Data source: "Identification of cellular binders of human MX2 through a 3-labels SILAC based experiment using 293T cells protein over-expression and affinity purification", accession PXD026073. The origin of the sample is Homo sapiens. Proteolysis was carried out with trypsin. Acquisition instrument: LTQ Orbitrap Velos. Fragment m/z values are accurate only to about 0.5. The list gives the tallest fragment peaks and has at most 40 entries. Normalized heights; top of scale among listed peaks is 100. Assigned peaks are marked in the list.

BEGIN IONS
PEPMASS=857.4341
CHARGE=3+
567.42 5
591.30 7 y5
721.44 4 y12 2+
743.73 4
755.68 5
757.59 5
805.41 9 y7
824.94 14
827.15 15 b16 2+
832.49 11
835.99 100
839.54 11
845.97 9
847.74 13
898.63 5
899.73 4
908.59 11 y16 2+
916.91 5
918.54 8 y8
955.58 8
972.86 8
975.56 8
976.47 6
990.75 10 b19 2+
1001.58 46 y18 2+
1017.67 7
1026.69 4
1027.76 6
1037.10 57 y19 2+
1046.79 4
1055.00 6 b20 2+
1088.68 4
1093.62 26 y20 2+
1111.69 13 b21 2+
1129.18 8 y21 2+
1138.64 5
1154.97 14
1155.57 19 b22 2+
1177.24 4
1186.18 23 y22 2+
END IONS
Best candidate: AQNAIAGEGM(ox)GISH(cam)ELITLEISSR
Confidence: 0.55
Also possible: AQNAIAGEGM(ox)GISHE(cam)LITLEISSR (confidence 0.20); something else (confidence 0.25)
The fragments leave the site open.
Measured neutral mass: 2569.280 Da